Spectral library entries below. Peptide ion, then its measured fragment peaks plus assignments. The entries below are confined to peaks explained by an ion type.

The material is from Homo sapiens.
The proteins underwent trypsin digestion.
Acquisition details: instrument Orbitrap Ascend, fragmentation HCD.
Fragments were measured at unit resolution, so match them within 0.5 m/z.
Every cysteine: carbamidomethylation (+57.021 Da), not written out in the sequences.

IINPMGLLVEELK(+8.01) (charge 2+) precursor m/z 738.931
199.11  58.3 a2+
227.14  32.4 b2+
324.15  22.2 b3-NH3+
341.19  22.1 b3+
421.18  17.1 b4-NH3+
455.08  19.6 y8++
526.30  22.0 y4+
541.37  17.6 a5+
568.82  34.5 y10++
851.65  14.4 y7+
908.57  48.7 y8+
1039.65  38.2 y9+
1136.68  100.0 y10+
1250.73  34.7 y11+
Confidence: very high, 99%

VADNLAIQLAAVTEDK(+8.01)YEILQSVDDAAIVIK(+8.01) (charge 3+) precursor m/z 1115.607
268.05  27.4 b3-H2O+ or y2+
367.18  66.7 y3+
480.35  32.9 y4+
496.25  34.0 b5-NH3+
513.31  40.1 b5+
551.33  26.0 y5+
556.35  21.9 a6+
567.29  40.5 b6-NH3+
584.33  66.0 b6+
585.29  25.0 b6+ 13C
622.42  41.4 y6+
680.41  32.6 b7-NH3+
697.37  26.6 b7+
737.56  34.9 y7+
808.53  25.5 b8-NH3+
825.51  24.0 b8+
852.50  38.2 y8+
910.88  22.3 y16++
938.58  26.9 b9+
951.71  27.7 y9+
991.64  21.8 b10-H2O+
1038.65  82.0 y10+
1080.73  22.4 b11+
1149.67  20.4 y11-NH3+
1166.60  57.7 y11+
1168.67  45.6 y21++
1204.22  64.5 y22++
1260.77  37.9 y23++
1279.78  60.1 y12+
1324.79  81.9 y24++
1381.23  100.0 y25++
1392.98  28.5 y13+
1416.80  80.4 y26++
1521.96  24.5 y14+
1684.89  22.4 y15+
Confidence: very high, 99%

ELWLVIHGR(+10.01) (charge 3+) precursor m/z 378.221
159.10  100.0 imm(W)
185.15  47.6 y1+
190.11  38.0 y3++
215.06  29.2 a2+ or b3++
242.14  23.3 y2+
246.55  23.7 y4++
272.13  35.9 b4++
296.12  13.6 y5++
352.70  9.0 y6++
361.15  14.6 y3-H2O+
411.17  7.0 b3-H2O+
429.22  3.4 b3+
437.23  18.9 b7-H2O++ or y7-NH3++
492.24  97.0 y4+
493.08  7.3 y4+ 13C
591.41  89.1 y5+
592.48  4.0 y5+ 13C
704.53  35.2 y6+
Confidence: very high, 99%

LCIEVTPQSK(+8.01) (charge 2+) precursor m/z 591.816
154.99  9.2 y1+
242.16  13.1 y2+
246.09  43.9 a2+
274.03  72.0 b2+
387.18  19.0 b3+
467.22  100.0 y4+
516.37  10.2 b4+
568.35  46.5 y5+
582.75  10.5 precursor-H2O++
667.53  33.2 y6+
668.41  13.6 y6+ 13C
778.43  14.6 y7-H2O+
796.53  71.8 y7+
909.60  83.2 y8+
910.44  10.1 y8+ 13C
1069.60  10.8 y9+
Confidence: very high, 99%

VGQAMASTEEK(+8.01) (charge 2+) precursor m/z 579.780
137.11  26.1 y1-H2O+
155.16  12.4 y1+
157.07  8.7 b2+
257.08  14.1 a3+
266.15  15.9 y2-H2O+
284.27  14.0 y2+
285.21  29.3 b3+
356.16  19.4 b4+
413.20  9.0 y3+
492.79  40.6 y9-H2O++
496.23  5.5 y4-H2O+
514.36  15.8 y4+
570.93  9.3 precursor-H2O++
583.26  9.5 y5-H2O+
601.34  53.1 y5+
654.39  7.0 y6-H2O+
672.41  82.1 y6+
673.26  6.9 y6+ 13C
785.44  7.2 y7-H2O+
803.44  60.3 y7+
856.48  7.9 y8-H2O+
874.54  100.0 y8+
985.54  8.9 y9-NH3+
1002.70  8.2 y9+
1042.55  16.7 y10-NH3+
1059.52  56.1 y10+
Confidence: very high, 99%